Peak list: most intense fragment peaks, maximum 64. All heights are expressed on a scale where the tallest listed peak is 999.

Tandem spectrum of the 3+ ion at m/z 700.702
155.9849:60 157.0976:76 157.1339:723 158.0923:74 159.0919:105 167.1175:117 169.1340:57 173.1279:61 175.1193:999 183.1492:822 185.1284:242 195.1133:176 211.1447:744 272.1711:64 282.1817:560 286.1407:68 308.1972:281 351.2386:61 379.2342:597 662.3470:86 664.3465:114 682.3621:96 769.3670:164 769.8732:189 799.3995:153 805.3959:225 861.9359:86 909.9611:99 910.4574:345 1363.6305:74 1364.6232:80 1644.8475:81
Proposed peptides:
* ALPPLAPGEDRTFAGFLGDR 90%
Formula: C95H146N26O28
Monoisotopic mass: 2099.0800 Da
Backbone bonds with an ion: 6 of 19
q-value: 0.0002
Precursor neutral mass: 2099.084 Da
Annotation: 175.1193 -> y1; 183.1492 -> internal-LP-CO; 211.1447 -> internal-LP; 157.1339 -> a2; 379.2342 -> b4; 282.1817 -> b3; 308.1972 -> internal-LPP; 185.1284 -> b2; 769.8732 -> y14++ M+1; 195.1133 -> internal-PP; 769.3670 -> y14++; 167.1175 -> b2-H2O; 664.3465 -> y6; 909.9611 -> y17++; 158.0923 -> y1-NH3; 286.1407 -> internal-LGD; 351.2386 -> a4

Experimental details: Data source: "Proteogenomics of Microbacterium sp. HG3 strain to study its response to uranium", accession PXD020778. In terms of species, the sample is from Microbacterium sp. Sample conditions: strain: HG3. Cleavage enzyme: trypsin. Tandem mass spectra were obtained on Q Exactive HF.